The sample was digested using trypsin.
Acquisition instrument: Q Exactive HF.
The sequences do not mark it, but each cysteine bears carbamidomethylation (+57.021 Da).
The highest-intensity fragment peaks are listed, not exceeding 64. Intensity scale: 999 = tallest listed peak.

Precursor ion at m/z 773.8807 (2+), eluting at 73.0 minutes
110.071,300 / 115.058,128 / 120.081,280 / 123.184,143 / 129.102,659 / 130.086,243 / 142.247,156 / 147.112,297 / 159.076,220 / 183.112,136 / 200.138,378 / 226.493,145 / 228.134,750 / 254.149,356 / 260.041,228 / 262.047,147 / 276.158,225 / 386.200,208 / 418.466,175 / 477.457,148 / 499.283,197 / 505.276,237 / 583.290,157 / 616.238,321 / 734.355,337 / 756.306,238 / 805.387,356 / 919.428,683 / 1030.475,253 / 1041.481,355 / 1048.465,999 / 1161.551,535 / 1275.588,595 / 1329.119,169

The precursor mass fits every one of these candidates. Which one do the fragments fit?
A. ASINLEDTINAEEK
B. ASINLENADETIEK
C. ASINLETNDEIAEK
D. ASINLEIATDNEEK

Answer B: ASINLENADETIEK. The matched b and y ions number 9 for A, 11 for B, 9 for C and 9 for D.

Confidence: very strong
Assignments:
| m/z | ion |
|---|---|
| 129.102 | y1-H2O |
| 130.086 | y1-NH3 |
| 147.112 | y1 |
| 159.076 | b2 |
| 200.138 | internal-IN-CO |
| 228.134 | internal-IN |
| 254.149 | b3-H2O |
| 276.158 | y2 |
| 386.200 | b4 |
| 499.283 | b5 |
| 734.355 | y6 |
| 805.387 | y7 |
| 919.428 | y8 |
| 1030.475 | y9-H2O |
| 1048.465 | y9 |
| 1161.551 | y10 |
| 1275.588 | y11 |